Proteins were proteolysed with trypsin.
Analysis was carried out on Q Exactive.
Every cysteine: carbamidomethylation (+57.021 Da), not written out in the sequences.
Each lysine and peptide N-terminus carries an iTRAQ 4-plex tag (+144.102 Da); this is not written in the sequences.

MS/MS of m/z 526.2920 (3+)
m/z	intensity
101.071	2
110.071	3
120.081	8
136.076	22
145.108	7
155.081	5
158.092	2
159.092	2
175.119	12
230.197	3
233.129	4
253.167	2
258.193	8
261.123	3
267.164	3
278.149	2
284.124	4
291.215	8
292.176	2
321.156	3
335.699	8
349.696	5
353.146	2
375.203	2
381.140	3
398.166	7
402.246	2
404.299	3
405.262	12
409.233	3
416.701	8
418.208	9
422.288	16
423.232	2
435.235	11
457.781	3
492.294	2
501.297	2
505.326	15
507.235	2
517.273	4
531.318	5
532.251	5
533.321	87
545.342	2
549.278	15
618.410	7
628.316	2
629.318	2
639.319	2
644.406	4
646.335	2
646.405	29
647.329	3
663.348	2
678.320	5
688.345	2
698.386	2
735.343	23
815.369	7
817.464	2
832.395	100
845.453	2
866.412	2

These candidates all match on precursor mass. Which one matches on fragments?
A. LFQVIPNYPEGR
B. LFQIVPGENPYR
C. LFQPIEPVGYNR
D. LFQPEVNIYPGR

B. The b and y ion matches total 7 for A, 11 for B, 4 for C and 4 for D.

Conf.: high
Peak identities:
  832.395 y(7)
  533.321 b(3)
  646.405 b(4)
  735.343 y(6)
  136.076 immonium Y
  549.278 y(4)
  505.326 a(3)
  405.262 b(2)
  175.119 y(1)
  435.235 y(3)
  418.208 y(3)-NH3
  258.193 b(1)
  416.701 y(7)²⁺
  120.081 immonium F
  815.369 y(7)-NH3
  145.108 tag ion
  398.166 internal PGEN
  618.410 a(4)
  678.320 y(5)
  155.081 internal PG
  532.251 y(4)-NH3
  284.124 internal PGE
  233.129 internal PY-CO
  261.123 internal PY
  321.156 y(2)-NH3
  230.197 a(1)
  158.092 y(1)-NH3
  101.071 immonium Q